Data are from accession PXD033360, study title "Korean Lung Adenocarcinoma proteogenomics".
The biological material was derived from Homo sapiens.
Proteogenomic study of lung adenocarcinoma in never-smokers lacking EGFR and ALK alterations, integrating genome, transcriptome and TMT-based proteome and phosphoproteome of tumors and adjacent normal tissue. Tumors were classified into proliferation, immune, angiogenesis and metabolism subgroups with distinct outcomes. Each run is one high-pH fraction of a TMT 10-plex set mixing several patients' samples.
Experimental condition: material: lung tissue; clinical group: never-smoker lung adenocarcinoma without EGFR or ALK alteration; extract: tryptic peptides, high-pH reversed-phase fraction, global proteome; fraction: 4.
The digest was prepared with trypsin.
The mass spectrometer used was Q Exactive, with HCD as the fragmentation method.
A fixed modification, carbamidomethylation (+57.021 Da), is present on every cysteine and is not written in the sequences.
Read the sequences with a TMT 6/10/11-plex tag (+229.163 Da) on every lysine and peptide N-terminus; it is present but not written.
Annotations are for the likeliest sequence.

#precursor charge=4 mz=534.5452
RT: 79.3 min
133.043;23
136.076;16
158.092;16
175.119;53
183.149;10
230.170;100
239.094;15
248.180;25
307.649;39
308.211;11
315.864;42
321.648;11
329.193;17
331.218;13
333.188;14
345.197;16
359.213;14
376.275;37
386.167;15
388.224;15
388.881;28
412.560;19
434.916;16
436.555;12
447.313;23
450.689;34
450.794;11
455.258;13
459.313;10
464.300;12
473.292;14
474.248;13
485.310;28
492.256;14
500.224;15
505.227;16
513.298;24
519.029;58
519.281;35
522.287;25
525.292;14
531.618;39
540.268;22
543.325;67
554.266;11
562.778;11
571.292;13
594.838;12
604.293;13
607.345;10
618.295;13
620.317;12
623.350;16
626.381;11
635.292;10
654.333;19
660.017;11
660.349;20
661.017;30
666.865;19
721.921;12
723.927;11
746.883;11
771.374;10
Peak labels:
230.170,tag ion
543.325,y5
175.119,y1
531.618,b10+++
513.298,b3-NH3
133.043,immonium C(cam)
666.865,y10++
158.092,y1-NH3
623.350,y9++
333.188,y3
618.295,b9++
474.248,b7++
594.838,y8++
626.381,b4-NH3
450.794,y6++
746.883,y11++
554.266,b8++
Suggested sequence: RGSLCSGCQKPITGR (99%)
Formula: C82[13C]8H157N27[15N]2O26S2 | Calculated monoisotopic mass: 2134.1505 Da | Error: +0.6 ppm | Cleavages seen: 9 of 14 | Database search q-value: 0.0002 | Taxon: Homo sapiens